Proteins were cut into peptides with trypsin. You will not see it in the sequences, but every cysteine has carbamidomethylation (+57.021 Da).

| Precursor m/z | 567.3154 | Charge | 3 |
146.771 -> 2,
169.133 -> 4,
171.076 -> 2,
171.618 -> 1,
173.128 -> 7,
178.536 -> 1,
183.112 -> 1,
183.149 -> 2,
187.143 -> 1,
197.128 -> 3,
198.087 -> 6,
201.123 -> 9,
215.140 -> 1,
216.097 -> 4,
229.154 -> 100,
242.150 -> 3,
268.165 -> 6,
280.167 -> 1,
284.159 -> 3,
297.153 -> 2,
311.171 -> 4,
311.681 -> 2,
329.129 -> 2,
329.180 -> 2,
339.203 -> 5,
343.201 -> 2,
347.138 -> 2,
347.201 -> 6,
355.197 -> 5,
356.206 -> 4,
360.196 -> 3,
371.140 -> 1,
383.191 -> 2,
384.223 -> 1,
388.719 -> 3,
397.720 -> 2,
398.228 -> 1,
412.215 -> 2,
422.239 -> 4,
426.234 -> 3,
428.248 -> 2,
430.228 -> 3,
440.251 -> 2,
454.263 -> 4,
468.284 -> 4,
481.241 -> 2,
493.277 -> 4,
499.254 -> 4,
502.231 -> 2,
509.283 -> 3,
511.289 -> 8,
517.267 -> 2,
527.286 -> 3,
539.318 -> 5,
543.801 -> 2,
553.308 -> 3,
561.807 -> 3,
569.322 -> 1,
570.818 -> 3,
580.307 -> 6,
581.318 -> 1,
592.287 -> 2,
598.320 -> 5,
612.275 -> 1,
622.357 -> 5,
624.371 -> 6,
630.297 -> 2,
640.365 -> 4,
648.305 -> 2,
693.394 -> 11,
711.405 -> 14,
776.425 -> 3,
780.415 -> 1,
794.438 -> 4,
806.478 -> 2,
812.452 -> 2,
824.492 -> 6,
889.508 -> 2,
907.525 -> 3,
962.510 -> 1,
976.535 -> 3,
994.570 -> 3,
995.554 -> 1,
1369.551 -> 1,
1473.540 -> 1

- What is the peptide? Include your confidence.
  ISPVAATAISTIQSMPL (prob. 99%)

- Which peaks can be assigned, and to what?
  169.133: internal PV-CO | 173.128: a2 | 183.112: b2-H2O | 187.143: internal TI-CO | 197.128: internal PV | 198.087: internal QS-H2O | 201.123: b2 | 215.140: internal TI | 216.097: internal QS | 229.154: y2 | 242.150: internal IQ | 268.165: internal PVA | 280.167: b3-H2O | 284.159: internal SPV | 311.171: internal IQS-H2O | 329.129: internal QSM-H2O | 329.180: internal IQS | 339.203: internal PVAA | 347.138: internal QSM | 355.197: internal SPVA | 360.196: y3 | 430.228: internal STIQ | 440.251: internal PVAAT | 468.284: b5 | 511.289: internal PVAATA | 539.318: b6 | 622.357: b7-H2O | 640.365: b7 | 693.394: b8-H2O | 711.405: b8 | 806.478: b9-H2O | 824.492: b9 | 994.570: b11-H2O

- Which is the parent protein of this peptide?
  Transducin/WD40 repeat-like superfamily protein (TWD40-2, F4KIH8), residues 620 to 636 (other genes whose proteins hold it: 6).

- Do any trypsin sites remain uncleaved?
  No missed cleavages.

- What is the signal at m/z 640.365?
  m/z 640.365 is b7: the first 7 residues (ISPVAAT), charge 1+.

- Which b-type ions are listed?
  b2, b5, b6, b7, b8 and b9.